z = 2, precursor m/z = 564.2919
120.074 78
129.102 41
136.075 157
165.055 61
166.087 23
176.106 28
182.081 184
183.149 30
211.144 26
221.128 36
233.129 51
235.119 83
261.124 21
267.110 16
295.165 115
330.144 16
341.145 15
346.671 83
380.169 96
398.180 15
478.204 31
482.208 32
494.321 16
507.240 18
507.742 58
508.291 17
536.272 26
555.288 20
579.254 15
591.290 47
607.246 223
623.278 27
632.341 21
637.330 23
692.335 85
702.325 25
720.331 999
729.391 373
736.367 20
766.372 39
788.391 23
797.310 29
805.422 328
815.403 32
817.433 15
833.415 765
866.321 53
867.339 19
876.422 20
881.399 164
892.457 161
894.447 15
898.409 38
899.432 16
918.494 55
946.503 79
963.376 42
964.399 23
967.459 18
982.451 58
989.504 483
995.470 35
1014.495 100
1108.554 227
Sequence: IPQDHEILY, 0.98
Modifications: none | Error: +3.0 ppm | Matched intensity: 54% | Cleavages seen: 6 of 8 | Protein match: Prolyl 3-hydroxylase OGFOD1 (OGFOD1, Q8N543) | Neutral mass: 1126.569 Da | Residues whose order the peaks leave open: Q3-H5
Peaks accounted for: imm Y = 136.075 | y1 = 182.081 | a2 = 183.149 | b2 = 211.144 | int(HE) = 267.110 | y2 = 295.165 | int(PQD) = 341.145 | int(PQDH) = 478.204 | p-18^2 = 555.288 | b5 = 591.290 | int(PQDHE) = 607.246 | a6 = 692.335 | b6-18 = 702.325 | b6 = 720.331 | a7 = 805.422 | b7-18 = 815.403 | b7 = 833.415 | y7-18 = 899.432 | b8 = 946.503 | y8 = 1014.495

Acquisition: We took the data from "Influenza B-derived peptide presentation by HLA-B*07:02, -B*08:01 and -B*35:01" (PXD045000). Species sampled: Homo sapiens. Conditions of this sample: strain: C1R.B*35:01; material: B-lymphoblastoid cells; genotype: transfected with HLA-B*35:01; treatment: uninfected; extract: HLA class I peptides immunopurified with W6/32 antibody; fraction: pool 7. The spectra come from peptides that were not subjected to protease digestion. Instrument for these spectra: Q Exactive.